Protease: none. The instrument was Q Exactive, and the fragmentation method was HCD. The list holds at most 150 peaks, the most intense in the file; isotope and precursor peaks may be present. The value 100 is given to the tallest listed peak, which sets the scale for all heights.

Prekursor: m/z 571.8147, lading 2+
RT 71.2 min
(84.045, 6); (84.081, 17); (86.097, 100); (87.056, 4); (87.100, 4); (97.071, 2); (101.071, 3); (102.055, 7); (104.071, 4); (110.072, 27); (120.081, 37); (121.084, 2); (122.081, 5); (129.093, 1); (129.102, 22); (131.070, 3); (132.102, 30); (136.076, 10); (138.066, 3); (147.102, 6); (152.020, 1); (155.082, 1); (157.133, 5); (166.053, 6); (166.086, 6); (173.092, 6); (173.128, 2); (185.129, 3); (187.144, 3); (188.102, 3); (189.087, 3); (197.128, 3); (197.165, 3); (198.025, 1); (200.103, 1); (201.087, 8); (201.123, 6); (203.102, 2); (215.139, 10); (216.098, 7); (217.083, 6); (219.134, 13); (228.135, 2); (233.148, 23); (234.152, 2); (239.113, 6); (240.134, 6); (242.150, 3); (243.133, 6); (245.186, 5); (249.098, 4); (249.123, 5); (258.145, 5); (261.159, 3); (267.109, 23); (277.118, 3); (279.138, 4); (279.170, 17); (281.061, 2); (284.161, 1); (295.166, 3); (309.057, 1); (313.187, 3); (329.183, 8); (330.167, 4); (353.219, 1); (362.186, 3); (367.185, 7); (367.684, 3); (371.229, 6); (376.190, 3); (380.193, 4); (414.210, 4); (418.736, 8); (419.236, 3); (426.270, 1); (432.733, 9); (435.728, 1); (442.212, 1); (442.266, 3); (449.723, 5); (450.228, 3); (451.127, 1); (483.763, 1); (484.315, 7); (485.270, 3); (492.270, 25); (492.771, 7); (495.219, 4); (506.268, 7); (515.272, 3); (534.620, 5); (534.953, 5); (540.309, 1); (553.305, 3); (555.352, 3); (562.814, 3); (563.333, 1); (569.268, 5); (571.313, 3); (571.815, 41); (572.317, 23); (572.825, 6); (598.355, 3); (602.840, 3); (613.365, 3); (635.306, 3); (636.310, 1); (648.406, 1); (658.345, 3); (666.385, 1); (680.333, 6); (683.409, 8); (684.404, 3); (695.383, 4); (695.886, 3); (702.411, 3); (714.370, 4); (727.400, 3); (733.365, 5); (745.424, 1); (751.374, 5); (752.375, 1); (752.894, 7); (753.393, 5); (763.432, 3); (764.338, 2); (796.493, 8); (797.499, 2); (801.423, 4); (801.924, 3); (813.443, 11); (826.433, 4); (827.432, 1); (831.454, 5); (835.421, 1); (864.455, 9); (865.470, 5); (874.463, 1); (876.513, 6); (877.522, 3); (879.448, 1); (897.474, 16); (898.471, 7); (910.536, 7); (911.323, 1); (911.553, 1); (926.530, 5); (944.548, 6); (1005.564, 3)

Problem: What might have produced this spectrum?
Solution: HEIDGKALFL
Confidence: confident, 99%

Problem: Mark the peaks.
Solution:
mz,ion
84.05,immonium E-H2O
84.08,immonium K-NH3
86.10,immonium L/I
87.10,immonium L/I iso1
102.06,immonium E
110.07,immonium H
120.08,immonium F
121.08,immonium F iso1
132.10,y1
157.13,internal AL-CO
185.13,internal AL
215.14,internal EI-CO
239.11,a2
243.13,internal EI
249.10,b2-H2O
261.16,y2-H2O
267.11,b2
279.17,y2
362.19,b3-H2O
367.19,b7-H2O 2+
367.68,b7-H2O 2+ iso1
376.19,b7 2+
380.19,b3
432.73,b8 2+
495.22,b4
506.27,b9 2+
562.81,precursor-H2O 2+
571.82,precursor 2+
572.32,precursor 2+ iso1
648.41,y6
680.33,b6
733.37,b7-H2O
745.42,y7-H2O
751.37,b7
752.38,b7 iso1
763.43,y7
864.46,b8
876.51,y8
877.52,y8 iso1
1005.56,y9

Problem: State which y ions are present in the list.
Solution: y1, y2, y6, y7, y8 and y9.

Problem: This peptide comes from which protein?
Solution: Sex comb on midleg-like protein 2 (SCML2, Q9UQR0), residues 658 to 667.

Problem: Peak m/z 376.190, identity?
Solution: The m/z 376.190 peak is b7 2+, meaning the first 7 residues (HEIDGKA), charge 2+.

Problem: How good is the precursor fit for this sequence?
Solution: Taking 571.8139 as the calculated m/z, the error equals +1.5 ppm.